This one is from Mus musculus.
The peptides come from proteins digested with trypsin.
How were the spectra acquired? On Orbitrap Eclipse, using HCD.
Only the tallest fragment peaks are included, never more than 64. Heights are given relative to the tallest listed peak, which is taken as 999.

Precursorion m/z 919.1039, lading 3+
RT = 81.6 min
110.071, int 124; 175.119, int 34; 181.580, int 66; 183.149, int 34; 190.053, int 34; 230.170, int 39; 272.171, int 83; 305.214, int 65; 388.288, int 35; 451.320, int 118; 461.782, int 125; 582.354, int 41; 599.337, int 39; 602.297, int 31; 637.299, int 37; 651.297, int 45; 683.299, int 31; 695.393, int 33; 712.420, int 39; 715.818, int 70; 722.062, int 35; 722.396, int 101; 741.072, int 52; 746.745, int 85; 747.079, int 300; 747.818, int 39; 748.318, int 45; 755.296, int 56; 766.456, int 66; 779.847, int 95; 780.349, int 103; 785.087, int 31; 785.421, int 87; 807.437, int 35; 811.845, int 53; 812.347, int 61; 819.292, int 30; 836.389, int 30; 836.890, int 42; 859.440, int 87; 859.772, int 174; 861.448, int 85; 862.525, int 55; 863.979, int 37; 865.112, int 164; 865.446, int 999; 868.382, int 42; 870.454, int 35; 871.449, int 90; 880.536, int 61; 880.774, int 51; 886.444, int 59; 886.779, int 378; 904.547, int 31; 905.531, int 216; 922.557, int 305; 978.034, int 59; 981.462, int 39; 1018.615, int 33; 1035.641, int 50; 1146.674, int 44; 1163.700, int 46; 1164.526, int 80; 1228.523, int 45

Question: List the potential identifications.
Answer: [+42.0106]-M[+15.9949]DDQRDLIS[+79.9663]NHEQLPILGNRPR [secure]

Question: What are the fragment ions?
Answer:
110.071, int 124 Imm-H; 175.119, int 34 y1; 181.580, int 66 ?; 183.149, int 34 ?; 190.053, int 34 b1; 230.170, int 39 ?; 272.171, int 83 y2; 305.214, int 65 ?; 388.288, int 35 ?; 451.320, int 118 ?; 461.782, int 125 y8^2; 582.354, int 41 y10^2; 599.337, int 39 y5; 602.297, int 31 ?; 637.299, int 37 ?; 651.297, int 45 ?; 683.299, int 31 b11-H3PO4^2; 695.393, int 33 y6-NH3; 712.420, int 39 y6; 715.818, int 70 ?; 722.062, int 35 ?; 722.396, int 101 ?; 741.072, int 52 ?; 746.745, int 85 ?; 747.079, int 300 ?; 747.818, int 39 b12-H3PO4^2; 748.318, int 45 b12-H3PO4^2+i; 755.296, int 56 b6-CH4SO; 766.456, int 66 ?; 779.847, int 95 ?; 780.349, int 103 ?; 785.087, int 31 ?; 785.421, int 87 ?; 807.437, int 35 ?; 811.845, int 53 b13-H3PO4^2; 812.347, int 61 b13-H3PO4^2+i; 819.292, int 30 b6; 836.389, int 30 ?; 836.890, int 42 ?; 859.440, int 87 ?; 859.772, int 174 ?; 861.448, int 85 ?; 862.525, int 55 ?; 863.979, int 37 ?; 865.112, int 164 ?; 865.446, int 999 ?; 868.382, int 42 b14-H3PO4^2; 870.454, int 35 ?; 871.449, int 90 ?; 880.536, int 61 ?; 880.774, int 51 ?; 886.444, int 59 precursor-H3PO4^3; 886.779, int 378 ?; 904.547, int 31 ?; 905.531, int 216 y8-NH3; 922.557, int 305 y8; 978.034, int 59 ?; 981.462, int 39 b8-CH4SO; 1018.615, int 33 y9-NH3; 1035.641, int 50 y9; 1146.674, int 44 y10-NH3; 1163.700, int 46 y10; 1164.526, int 80 b19^2; 1228.523, int 45 b10-H3PO4

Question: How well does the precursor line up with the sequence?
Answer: Calculated m/z: 919.1042; error: -0.4 ppm.